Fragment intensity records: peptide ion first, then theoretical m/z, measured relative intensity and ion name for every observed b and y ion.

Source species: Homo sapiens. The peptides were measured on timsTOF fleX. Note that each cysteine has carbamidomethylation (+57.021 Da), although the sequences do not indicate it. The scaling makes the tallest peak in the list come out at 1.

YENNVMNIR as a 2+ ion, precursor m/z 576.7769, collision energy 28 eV
> Peak: 288.203, Intensity: 0.065 y2+
> Peak: 293.113, Intensity: 0.627 b2+
> Peak: 402.246, Intensity: 0.833 y3+
> Peak: 407.156, Intensity: 0.124 b3+
> Peak: 521.199, Intensity: 0.378 b4+
> Peak: 533.286, Intensity: 1.000 y4+
> Peak: 620.267, Intensity: 0.487 b5+
> Peak: 632.355, Intensity: 0.141 y5+
> Peak: 746.398, Intensity: 0.508 y6+
> Peak: 751.308, Intensity: 0.260 b6+
> Peak: 860.441, Intensity: 0.205 y7+
> Peak: 865.351, Intensity: 0.276 b7+
> Peak: 989.483, Intensity: 0.422 y8+

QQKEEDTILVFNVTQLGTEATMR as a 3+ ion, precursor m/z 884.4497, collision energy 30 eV
> Peak: 478.244, Intensity: 0.586 y4+
> Peak: 503.753, Intensity: 0.720 y9++
> Peak: 603.811, Intensity: 0.367 y11++
> Peak: 708.334, Intensity: 0.373 y6+
> Peak: 723.367, Intensity: 0.427 b12++
> Peak: 734.367, Intensity: 0.273 y13++
> Peak: 765.356, Intensity: 0.667 y7+
> Peak: 772.901, Intensity: 0.287 b13++
> Peak: 878.440, Intensity: 1.000 y8+
> Peak: 887.455, Intensity: 0.480 b15++
> Peak: 943.997, Intensity: 0.720 b16++
> Peak: 1006.499, Intensity: 0.393 y9+
> Peak: 1023.031, Intensity: 0.333 b18++
> Peak: 1107.546, Intensity: 0.067 y10+
> Peak: 1184.616, Intensity: 0.173 b10+

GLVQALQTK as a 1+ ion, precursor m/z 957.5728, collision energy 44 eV
> Peak: 376.219, Intensity: 0.587 y3+
> Peak: 469.277, Intensity: 0.815 b5+
> Peak: 560.340, Intensity: 0.902 y5+
> Peak: 582.361, Intensity: 0.576 b6+
> Peak: 688.399, Intensity: 0.826 y6+
> Peak: 710.420, Intensity: 1.000 b7+
> Peak: 787.467, Intensity: 0.250 y7+
> Peak: 811.467, Intensity: 0.359 b8+
> Peak: 900.551, Intensity: 0.478 y8+

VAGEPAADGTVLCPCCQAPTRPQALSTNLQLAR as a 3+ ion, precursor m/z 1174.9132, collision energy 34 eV
> Peak: 596.304, Intensity: 0.580 b7+
> Peak: 711.331, Intensity: 1.000 b8+
> Peak: 768.352, Intensity: 0.308 b9+
> Peak: 833.473, Intensity: 0.636 y15++
> Peak: 1141.578, Intensity: 0.514 y20++
> Peak: 1241.583, Intensity: 0.421 b13+
> Peak: 1278.136, Intensity: 0.720 y22++
> Peak: 1406.704, Intensity: 0.729 y25++
> Peak: 1583.781, Intensity: 0.598 y29++

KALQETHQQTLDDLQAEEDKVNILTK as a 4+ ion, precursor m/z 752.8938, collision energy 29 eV
> Peak: 248.160, Intensity: 0.569 y2+
> Peak: 441.282, Intensity: 0.327 b4+
> Peak: 465.785, Intensity: 0.497 y8++
> Peak: 468.749, Intensity: 0.536 b8++
> Peak: 530.306, Intensity: 0.667 y9++
> Peak: 532.778, Intensity: 1.000 b9++
> Peak: 570.325, Intensity: 0.386 b5+
> Peak: 583.302, Intensity: 0.595 b10++
> Peak: 588.372, Intensity: 0.366 y5+
> Peak: 671.372, Intensity: 0.608 b6+
> Peak: 687.440, Intensity: 0.327 y6+
> Peak: 697.357, Intensity: 0.072 b12++
> Peak: 750.917, Intensity: 0.366 y13++
> Peak: 754.871, Intensity: 0.359 b13++
> Peak: 808.430, Intensity: 0.745 y14++
> Peak: 808.431, Intensity: 0.386 b7+
> Peak: 811.413, Intensity: 0.549 b14++
> Peak: 865.944, Intensity: 0.569 y15++
> Peak: 922.486, Intensity: 0.386 y16++
> Peak: 930.562, Intensity: 0.294 y8+
> Peak: 936.490, Intensity: 0.595 b8+
> Peak: 973.010, Intensity: 0.556 y17++
> Peak: 975.482, Intensity: 0.438 b17++
> Peak: 1037.039, Intensity: 0.451 y18++
> Peak: 1040.003, Intensity: 0.575 b18++
> Peak: 1059.604, Intensity: 0.163 y9+
> Peak: 1188.647, Intensity: 0.144 y10+
> Peak: 1259.684, Intensity: 0.222 y11+
> Peak: 1268.120, Intensity: 0.418 b22++

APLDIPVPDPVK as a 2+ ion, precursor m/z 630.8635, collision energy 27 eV
> Peak: 343.234, Intensity: 0.479 y3+
> Peak: 397.208, Intensity: 0.225 b4+
> Peak: 510.292, Intensity: 1.000 b5+
> Peak: 555.314, Intensity: 0.627 y5+
> Peak: 706.413, Intensity: 0.246 b7+
> Peak: 751.435, Intensity: 0.373 y7+
> Peak: 864.519, Intensity: 0.359 y8+
> Peak: 979.546, Intensity: 0.359 y9+

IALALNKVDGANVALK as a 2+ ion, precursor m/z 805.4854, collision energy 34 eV
> Peak: 331.234, Intensity: 1.000 y3+
> Peak: 369.250, Intensity: 0.434 b4+
> Peak: 482.334, Intensity: 0.626 b5+
> Peak: 596.377, Intensity: 0.565 b6+
> Peak: 787.431, Intensity: 0.545 y8+
> Peak: 1128.637, Intensity: 0.556 y11+

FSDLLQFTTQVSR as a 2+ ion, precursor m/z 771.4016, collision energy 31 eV
> Peak: 262.151, Intensity: 0.585 y2+
> Peak: 350.135, Intensity: 0.585 b3+
> Peak: 463.219, Intensity: 0.268 b4+
> Peak: 489.278, Intensity: 0.561 y4+
> Peak: 576.303, Intensity: 0.203 b5+
> Peak: 590.326, Intensity: 0.488 y5+
> Peak: 691.373, Intensity: 1.000 y6+
> Peak: 704.361, Intensity: 0.732 b6+
> Peak: 838.442, Intensity: 0.512 y7+
> Peak: 851.430, Intensity: 0.073 b7+
> Peak: 966.500, Intensity: 0.537 y8+
> Peak: 1053.525, Intensity: 0.862 b9+
> Peak: 1079.584, Intensity: 0.545 y9+
> Peak: 1181.584, Intensity: 0.374 b10+
> Peak: 1280.652, Intensity: 0.154 b11+

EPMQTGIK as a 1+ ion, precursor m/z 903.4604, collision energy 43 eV
> Peak: 317.218, Intensity: 0.600 y3+
> Peak: 418.266, Intensity: 1.000 y4+
> Peak: 486.202, Intensity: 0.625 b4+
> Peak: 587.249, Intensity: 0.750 b5+
> Peak: 644.271, Intensity: 0.288 b6+
> Peak: 677.365, Intensity: 0.900 y6+
> Peak: 757.355, Intensity: 0.675 b7+
> Peak: 774.418, Intensity: 0.462 y7+